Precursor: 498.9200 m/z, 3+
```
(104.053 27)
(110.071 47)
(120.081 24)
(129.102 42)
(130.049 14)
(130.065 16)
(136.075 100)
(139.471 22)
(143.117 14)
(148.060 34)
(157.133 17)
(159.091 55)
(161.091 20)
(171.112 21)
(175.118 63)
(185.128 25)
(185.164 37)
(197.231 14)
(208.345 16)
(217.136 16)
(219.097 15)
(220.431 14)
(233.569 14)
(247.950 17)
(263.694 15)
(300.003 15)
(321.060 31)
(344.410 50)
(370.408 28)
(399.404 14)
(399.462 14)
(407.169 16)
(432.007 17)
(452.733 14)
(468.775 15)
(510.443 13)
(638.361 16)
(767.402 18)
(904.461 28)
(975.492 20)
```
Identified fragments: 175.118 y1 +R; 638.361 y5; 767.402 y6 +E; 904.461 y7 +H; 452.733 y7++; 975.492 y8 +A; 171.112 b2 +LG; 143.117 a2; 407.169 int GYW; 110.071 imm H; 120.081 imm F; 136.075 imm Y; 159.091 imm W
Putative IDs:
1) LGYWAHESTFKR: 99%
Bonds covered: 6 of 11
Protein: DNA polymerase (2, P03680)
Protein positions: 480-491
Neutral mass: 1493.738 Da
Residues whose order the peaks leave open: L1-G2, Y3-W4, S8-K11

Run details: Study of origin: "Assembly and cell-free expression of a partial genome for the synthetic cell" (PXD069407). Sample details: material: cell-free expression reaction (PURE system); time: 16 h at 37 °C; extract: tryptic digest. Proteolysis: trypsin. The experiment used Q Exactive as its mass spectrometer.